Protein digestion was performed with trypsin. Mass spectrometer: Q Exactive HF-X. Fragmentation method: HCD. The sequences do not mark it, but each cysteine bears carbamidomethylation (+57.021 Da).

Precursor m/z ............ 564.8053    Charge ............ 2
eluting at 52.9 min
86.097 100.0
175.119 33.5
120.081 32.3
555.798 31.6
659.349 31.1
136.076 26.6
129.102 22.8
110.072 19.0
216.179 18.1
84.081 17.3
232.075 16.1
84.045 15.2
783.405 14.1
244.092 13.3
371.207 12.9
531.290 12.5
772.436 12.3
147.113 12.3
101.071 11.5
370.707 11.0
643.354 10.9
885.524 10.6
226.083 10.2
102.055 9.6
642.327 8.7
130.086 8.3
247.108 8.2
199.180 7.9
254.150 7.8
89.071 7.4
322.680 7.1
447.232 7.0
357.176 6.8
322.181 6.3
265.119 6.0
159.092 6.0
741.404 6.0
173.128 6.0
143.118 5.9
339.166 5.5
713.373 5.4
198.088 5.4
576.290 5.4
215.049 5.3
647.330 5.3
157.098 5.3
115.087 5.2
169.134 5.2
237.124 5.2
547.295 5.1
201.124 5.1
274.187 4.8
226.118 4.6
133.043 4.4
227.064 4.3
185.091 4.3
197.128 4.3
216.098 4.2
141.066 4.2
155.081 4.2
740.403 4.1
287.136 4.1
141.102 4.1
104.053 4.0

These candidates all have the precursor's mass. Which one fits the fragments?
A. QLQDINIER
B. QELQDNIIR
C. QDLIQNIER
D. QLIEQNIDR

Option: C; peptide: QDLIQNIER.

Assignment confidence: 99%
Ions assigned: 84.045 E-H2O immonium | 86.097 L/I immonium | 101.071 a1 | 102.055 E immonium | 175.119 y1 | 216.098 a2 | 226.083 b2-H2O | 227.064 b2-NH3 | 244.092 b2 | 287.136 y2-NH3 | 339.166 b3-H2O | 357.176 b3 | 531.290 y4 | 555.798 prec-H2O 2+ | 642.327 y5-NH3 | 659.349 y5 | 772.436 y6 | 885.524 y7